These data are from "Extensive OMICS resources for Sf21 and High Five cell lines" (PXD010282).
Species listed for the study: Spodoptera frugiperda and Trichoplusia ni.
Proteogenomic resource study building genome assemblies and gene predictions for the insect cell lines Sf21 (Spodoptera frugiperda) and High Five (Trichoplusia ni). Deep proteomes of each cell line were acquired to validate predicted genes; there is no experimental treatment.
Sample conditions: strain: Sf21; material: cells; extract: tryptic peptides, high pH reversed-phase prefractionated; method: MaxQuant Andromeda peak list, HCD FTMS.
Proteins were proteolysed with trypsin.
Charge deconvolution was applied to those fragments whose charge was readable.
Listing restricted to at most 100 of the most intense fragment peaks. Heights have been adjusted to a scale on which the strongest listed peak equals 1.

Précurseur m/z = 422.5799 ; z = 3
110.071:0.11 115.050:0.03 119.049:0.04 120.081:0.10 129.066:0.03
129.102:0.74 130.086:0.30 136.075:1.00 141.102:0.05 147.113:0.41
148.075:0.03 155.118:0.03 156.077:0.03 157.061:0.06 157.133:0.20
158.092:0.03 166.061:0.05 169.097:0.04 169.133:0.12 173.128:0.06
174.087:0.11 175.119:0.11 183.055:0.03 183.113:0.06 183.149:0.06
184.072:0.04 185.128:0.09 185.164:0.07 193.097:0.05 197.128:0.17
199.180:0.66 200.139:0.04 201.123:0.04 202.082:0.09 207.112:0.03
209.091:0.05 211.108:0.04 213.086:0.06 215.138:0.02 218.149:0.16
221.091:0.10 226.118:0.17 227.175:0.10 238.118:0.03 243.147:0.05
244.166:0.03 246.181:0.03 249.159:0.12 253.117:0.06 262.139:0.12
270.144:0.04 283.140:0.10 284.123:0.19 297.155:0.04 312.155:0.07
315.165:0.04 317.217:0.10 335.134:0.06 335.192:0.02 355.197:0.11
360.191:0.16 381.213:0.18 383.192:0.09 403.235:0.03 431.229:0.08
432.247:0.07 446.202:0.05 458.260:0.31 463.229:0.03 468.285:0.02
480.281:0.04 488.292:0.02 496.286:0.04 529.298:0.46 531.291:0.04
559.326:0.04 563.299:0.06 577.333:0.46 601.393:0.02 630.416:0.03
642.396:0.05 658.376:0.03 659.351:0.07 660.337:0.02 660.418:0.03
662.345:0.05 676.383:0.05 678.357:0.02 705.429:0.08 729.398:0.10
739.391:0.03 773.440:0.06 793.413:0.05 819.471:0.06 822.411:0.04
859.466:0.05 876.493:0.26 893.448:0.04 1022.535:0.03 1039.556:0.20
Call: IIYGNKPVYAK (prob. 0.99)
Molecular formula: C61H96N14O15
Theoretical neutral mass: 1264.7180 Da
Precursor mass error: -0.1 ppm
Observed mass: 1264.718 Da
Identified fragments:
* 129.102 = y1-H2O
* 130.086 = y1-NH3
* 136.075 = imm Y
* 147.113 = y1
* 199.180 = a2
* 200.139 = y2-H2O
* 201.123 = y2-NH3
* 218.149 = y2
* 227.175 = b2
* 335.134 = internal YGN
* 360.191 = internal PVY
* 381.213 = y3
* 431.229 = internal PVYA
* 463.229 = internal YGNK
* 480.281 = y4
* 577.333 = y5
* 705.429 = y6
* 819.471 = y7
* 859.466 = y8-NH3
* 876.493 = y8
* 1022.535 = y9-NH3
* 1039.556 = y9